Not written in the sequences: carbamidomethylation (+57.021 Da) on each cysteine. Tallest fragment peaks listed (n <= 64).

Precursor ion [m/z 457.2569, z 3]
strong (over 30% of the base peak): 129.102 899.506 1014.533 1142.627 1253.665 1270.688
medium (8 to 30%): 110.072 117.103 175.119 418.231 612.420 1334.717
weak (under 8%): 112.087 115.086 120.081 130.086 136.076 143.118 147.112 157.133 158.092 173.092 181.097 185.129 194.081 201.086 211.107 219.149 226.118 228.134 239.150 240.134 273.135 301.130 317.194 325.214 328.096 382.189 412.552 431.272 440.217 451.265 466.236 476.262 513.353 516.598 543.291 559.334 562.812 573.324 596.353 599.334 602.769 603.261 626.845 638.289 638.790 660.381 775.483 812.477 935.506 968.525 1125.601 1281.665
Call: VQKDSLRPEAAR [almost certain, 99%]
Precursor error: +1.1 ppm
Matched intensity: 56%
Bond coverage: 9 of 11
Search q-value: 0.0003
Taxon: Homo sapiens
Peak assignments: 112.09 [immonium R-NH3], 158.09 [y1-NH3], 173.09 [int(EA-CO)], 175.12 [y1], 201.09 [int(EA)], 211.11 [b2-NH3], 228.13 [b2], 317.19 [y3], 543.29 [y5], 562.81 [b10++], 626.85 [y11-H2O++], 812.48 [y7], 899.51 [y8], 1014.53 [y9], 1125.60 [y10-NH3], 1142.63 [y10], 1253.67 [y11-NH3], 1270.69 [y11]

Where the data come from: The sample derives from Homo sapiens. Experimental condition: strain: LN308 glioblastoma cell line; material: conditioned medium (secretome); medium: serum-free DMEM; extract: ethanol-precipitated proteins, tryptic digest. Enzyme used for proteolysis: trypsin. MS used: Q Exactive.